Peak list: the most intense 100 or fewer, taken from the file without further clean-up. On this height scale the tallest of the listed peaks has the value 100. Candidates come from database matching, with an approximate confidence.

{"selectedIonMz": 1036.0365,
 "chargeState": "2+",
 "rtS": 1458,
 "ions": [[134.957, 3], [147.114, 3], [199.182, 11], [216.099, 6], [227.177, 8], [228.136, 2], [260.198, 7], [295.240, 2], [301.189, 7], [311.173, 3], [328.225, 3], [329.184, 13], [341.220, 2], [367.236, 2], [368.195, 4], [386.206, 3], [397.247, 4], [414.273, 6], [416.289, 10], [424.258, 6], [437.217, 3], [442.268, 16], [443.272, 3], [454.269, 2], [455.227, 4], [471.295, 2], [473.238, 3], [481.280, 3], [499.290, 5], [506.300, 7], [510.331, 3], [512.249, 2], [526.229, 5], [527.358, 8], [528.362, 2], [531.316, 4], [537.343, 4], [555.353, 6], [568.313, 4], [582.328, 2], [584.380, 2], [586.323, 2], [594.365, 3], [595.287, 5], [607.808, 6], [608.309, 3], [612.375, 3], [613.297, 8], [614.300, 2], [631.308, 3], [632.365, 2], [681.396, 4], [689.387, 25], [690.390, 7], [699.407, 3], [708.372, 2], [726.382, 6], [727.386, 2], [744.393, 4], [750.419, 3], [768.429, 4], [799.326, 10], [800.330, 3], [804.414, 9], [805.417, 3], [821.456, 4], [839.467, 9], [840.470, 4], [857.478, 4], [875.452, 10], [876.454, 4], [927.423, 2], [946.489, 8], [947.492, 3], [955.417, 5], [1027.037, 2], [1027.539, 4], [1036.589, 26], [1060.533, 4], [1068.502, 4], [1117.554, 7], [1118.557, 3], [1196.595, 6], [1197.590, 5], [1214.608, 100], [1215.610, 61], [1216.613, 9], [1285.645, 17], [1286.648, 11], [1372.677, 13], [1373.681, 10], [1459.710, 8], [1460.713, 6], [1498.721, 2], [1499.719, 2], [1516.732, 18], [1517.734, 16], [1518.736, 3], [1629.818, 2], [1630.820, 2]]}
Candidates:
#1 LITGGLGSSAPGNAAN[Deamidated]GTDGVLK - 0.99
Modified residues: deamidation on N16
Share of listed intensity explained: 78%
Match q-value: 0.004
Neutral mass: 2070.058 Da
Matched peaks: 147.114: y1, 199.182: a2, 216.099: internal-TGG, 227.177: b2, 228.136: internal-GGL, 260.198: y2, 328.225: b3, 329.184: internal-ITGG, 367.236: b4-H2O, 414.273: a5, 416.289: y4, 424.258: b5-H2O, 442.268: b5, 443.272: b5 isotope, 526.229: internal-PGNAAN[Deamidated], 527.358: a6, 528.362: a6 isotope, 531.316: y5, 537.343: b6-H2O, 555.353: b6, 584.380: a7, 594.365: b7-H2O, 607.808: y13²⁺, 608.309: y13²⁺ isotope, 612.375: b7, 632.365: y6, 681.396: b8-H2O, 689.387: y7, 690.390: y7 isotope, 699.407: b8, 768.429: b9-H2O, 804.414: y8, 805.417: y8 isotope, 839.467: b10-H2O, 840.470: b10-H2O isotope, 857.478: b10, 875.452: y9, 876.454: y9 isotope, 946.489: y10, 947.492: y10 isotope, 1027.037: precursor-H2O²⁺, 1027.539: precursor-NH3²⁺, 1060.533: y11, 1117.554: y12, 1118.557: y12 isotope, 1196.595: y13-H2O, 1197.590: y13-H2O isotope, 1214.608: y13, 1215.610: y13 isotope, 1216.613: y13 2nd isotope, 1285.645: y14, 1286.648: y14 isotope, 1372.677: y15, 1373.681: y15 isotope, 1459.710: y16, 1460.713: y16 isotope, 1498.721: y17-H2O, 1499.719: y17-NH3, 1516.732: y17, 1517.734: y17 isotope, 1518.736: y17 2nd isotope, 1629.818: y18, 1630.820: y18 isotope

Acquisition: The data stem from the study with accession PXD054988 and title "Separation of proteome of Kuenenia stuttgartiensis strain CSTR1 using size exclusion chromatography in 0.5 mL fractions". The biological source of the sample is Candidatus Kuenenia stuttgartensis. Sample details: run type: fraction series; strain: CSTR1; material: cell extract; extract: size exclusion fraction F3 (0.5 mL); fraction: F3. For digestion, trypsin was used. Spectra from Orbitrap Fusion, fragmentation method HCD.